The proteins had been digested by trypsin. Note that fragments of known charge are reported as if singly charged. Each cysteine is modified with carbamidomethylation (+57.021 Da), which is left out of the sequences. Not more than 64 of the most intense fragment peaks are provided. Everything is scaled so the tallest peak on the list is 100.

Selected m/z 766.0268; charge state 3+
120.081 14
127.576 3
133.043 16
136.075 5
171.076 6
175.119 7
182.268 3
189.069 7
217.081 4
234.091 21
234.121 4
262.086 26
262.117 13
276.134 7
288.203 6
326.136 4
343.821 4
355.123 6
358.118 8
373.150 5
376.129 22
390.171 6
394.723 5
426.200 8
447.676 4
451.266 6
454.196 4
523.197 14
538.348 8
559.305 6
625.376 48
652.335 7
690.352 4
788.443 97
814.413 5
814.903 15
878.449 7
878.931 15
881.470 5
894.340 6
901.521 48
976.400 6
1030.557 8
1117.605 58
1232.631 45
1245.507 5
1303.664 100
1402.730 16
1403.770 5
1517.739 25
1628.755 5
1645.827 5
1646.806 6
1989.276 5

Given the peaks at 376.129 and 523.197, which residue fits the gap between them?
Taking the difference yields 147.068, in agreement with phenylalanine (F), residue mass 147.068.

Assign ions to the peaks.
y1 +R (175.119), y2 +L (288.203), y4 +HL (538.348), y5 +S (625.376), y6 +Y (788.443), y6^2 (394.723), y7 +I (901.521), y7^2 (451.266), y8 +E (1030.557), y9 +S (1117.605), y9^2 (559.305), y10 +D (1232.631), y11 +A (1303.664), y11^2 (652.335), y12 +V (1402.730), y14 +QD (1645.827), b2 +CT (262.086), b3 +N (376.129), b4 +F (523.197), b7 +QQD (894.340), y14-18^2 (814.413), y14-17^2 (814.903), y15-18^2 (878.449), y15-17^2 (878.931), b3-18 (358.118), a1 (133.043), a2 (234.091), internal-SE (217.081), internal-NF (262.117), internal-FQ (276.134), Imm-F (120.081), Imm-Y (136.075)

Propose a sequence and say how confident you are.
CTNFQQDVADSEIYSHLLR [99%]

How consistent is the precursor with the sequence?
The theoretical m/z is 766.0269, which gives an error of -0.2 ppm.

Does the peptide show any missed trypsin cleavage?
No missed cleavages.